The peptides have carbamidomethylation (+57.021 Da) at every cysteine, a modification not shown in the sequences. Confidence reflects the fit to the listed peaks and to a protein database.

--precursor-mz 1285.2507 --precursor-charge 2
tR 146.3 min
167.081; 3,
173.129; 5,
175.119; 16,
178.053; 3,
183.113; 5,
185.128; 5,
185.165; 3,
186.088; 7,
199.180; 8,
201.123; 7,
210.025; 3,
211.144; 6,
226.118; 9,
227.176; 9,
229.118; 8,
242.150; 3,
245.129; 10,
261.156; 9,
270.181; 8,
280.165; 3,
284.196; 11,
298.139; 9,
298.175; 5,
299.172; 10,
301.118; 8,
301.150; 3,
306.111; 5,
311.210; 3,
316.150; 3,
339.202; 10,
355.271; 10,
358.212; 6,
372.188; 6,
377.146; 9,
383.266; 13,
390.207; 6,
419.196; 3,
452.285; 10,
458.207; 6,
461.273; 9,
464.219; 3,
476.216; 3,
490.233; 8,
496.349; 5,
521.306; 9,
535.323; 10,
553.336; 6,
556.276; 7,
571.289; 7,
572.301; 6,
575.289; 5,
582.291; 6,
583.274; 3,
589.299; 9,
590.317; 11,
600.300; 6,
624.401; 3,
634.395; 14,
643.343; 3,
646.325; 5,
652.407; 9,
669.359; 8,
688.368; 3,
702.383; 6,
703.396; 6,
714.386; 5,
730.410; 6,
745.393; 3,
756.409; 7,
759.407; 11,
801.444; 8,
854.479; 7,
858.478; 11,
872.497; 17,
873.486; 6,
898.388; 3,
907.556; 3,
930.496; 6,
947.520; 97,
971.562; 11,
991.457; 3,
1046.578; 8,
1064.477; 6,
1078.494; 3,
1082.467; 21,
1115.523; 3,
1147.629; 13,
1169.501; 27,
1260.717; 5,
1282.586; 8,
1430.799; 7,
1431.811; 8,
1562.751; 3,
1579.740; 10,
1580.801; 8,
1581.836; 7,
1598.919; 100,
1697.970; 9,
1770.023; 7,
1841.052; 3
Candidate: LLGVLSM[Oxidation]AAVPAGLITVPFIESINK [0.99]
Mods: oxidation on M7
Elemental formula: C119H201N27O33S
Theoretical neutral mass: 2568.4601 Da
Share of listed intensity explained: 57%
Bonds covered: 17 of 24
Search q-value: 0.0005
Observed mass: 2568.487 Da
Residues whose order the peaks leave open: S6-M7, P11-A12, G13-L14, P18-F19, S22-I23, N24-K25
Peak assignments: y2 +NK = 261.156 | y4 +SI = 461.273 | y5 +E = 590.317 | y6 +I = 703.396 | y8 +PF = 947.520 | y9 +V = 1046.578 | y10 +T = 1147.629 | y11 +I = 1260.717 | y13 +GL = 1430.799 | y15 +PA = 1598.919 | y16 +V = 1697.970 | b2 +LL = 227.176 | b3 +G = 284.196 | b4 +V = 383.266 | b5 +L = 496.349 | b7 +SM[Oxidation] = 730.410 | b8 +A = 801.444 | b9 +A = 872.497 | b10 +V = 971.562 | y5-H2O = 572.301 | y8-NH3 = 930.496 | b9-H2O = 854.479 | b10-CH4SO = 907.556 | a2 = 199.180 | a4 = 355.271 | LS-CO internal = 173.129 | LS-H2O internal = 183.113 | LS internal = 201.123 | PAG internal = 226.118 | AAV internal = 242.150 | PF internal = 245.129 | LGV internal = 270.181 | TVP-H2O internal = 280.165 | TVP internal = 298.175 | SM[Oxidation]A internal = 306.111 | AAVP internal = 339.202 | PFI internal = 358.212 | SM[Oxidation]AA internal = 377.146 | LSM[Oxidation]A internal = 419.196 | PAGLI internal = 452.285 | PAGLIT internal = 553.336 | y13 isotope = 1431.811

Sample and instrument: Enzymatic digestion was performed using trypsin. Instrument used: Q Exactive.